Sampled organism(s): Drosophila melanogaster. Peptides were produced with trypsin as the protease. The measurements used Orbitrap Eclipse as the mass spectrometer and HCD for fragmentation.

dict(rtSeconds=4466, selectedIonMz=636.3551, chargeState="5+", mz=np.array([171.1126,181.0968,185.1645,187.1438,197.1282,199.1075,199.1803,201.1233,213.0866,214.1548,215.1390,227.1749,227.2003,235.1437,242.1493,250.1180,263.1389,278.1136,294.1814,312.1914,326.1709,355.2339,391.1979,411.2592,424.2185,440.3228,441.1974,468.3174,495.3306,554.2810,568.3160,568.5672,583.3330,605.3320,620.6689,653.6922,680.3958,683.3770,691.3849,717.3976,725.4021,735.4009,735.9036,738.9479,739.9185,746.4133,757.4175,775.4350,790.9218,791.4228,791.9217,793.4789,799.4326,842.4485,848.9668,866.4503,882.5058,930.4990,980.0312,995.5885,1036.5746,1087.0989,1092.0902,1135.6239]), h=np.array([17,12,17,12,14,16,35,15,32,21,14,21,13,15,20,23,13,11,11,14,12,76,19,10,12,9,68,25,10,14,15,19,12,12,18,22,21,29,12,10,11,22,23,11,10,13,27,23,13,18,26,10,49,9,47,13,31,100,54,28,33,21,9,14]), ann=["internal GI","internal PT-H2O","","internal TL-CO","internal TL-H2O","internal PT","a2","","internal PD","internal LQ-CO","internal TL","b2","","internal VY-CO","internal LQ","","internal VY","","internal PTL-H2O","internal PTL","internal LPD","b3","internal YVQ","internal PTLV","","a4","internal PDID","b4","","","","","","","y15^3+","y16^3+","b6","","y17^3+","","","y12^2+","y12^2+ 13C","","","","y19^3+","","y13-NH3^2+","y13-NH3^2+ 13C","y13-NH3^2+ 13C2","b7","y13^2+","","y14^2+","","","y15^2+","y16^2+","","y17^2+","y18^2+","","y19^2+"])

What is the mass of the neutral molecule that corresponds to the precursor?
M = (m/z − 1.00728) × 5 = 3176.739 Da.

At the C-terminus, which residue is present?
K = lysine.

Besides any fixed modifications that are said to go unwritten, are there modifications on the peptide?
Modifications to report: none.

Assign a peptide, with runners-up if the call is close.
LLQLPDIDPTLVYVQYMKFARRAEGIK [firm]

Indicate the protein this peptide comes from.
Protein suppressor of forked (su(f), P25991), residues 399 to 425.

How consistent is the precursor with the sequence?
The calculated m/z equals 636.3557; accordingly, the error equals -0.9 ppm.